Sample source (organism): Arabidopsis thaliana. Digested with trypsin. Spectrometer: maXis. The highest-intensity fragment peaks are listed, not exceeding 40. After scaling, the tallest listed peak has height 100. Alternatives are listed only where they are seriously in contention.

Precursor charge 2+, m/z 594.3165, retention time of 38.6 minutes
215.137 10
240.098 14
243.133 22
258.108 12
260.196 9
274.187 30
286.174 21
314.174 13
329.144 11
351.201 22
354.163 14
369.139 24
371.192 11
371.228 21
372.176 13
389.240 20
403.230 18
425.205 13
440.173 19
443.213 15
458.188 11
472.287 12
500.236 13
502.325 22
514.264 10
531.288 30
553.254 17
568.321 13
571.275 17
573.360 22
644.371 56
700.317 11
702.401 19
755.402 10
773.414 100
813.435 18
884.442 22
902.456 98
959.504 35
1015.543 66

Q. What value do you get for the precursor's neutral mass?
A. 1186.618 Da, from (m/z − 1.00728) × 2.

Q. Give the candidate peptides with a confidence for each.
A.
#1 TALEELQEVR: 99%

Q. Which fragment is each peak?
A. 215.14 [int. LE-CO]; 240.10 [int. QE-H2O]; 243.13 [int. LE]; 258.11 [int. QE]; 274.19 [y2]; 286.17 [b3]; 314.17 [y5-NH3 2+]; 354.16 [int. LEE-H2O]; 371.19 [int. ELQ]; 372.18 [int. LEE]; 403.23 [y3]; 443.21 [int. ALEE]; 500.24 [int. EELQ]; 514.26 [y4-NH3]; 531.29 [y4]; 644.37 [y5]; 755.40 [y6-H2O]; 773.41 [y6]; 884.44 [y7-H2O]; 902.46 [y7]; 1015.54 [y8]

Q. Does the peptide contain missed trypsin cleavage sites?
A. Zero.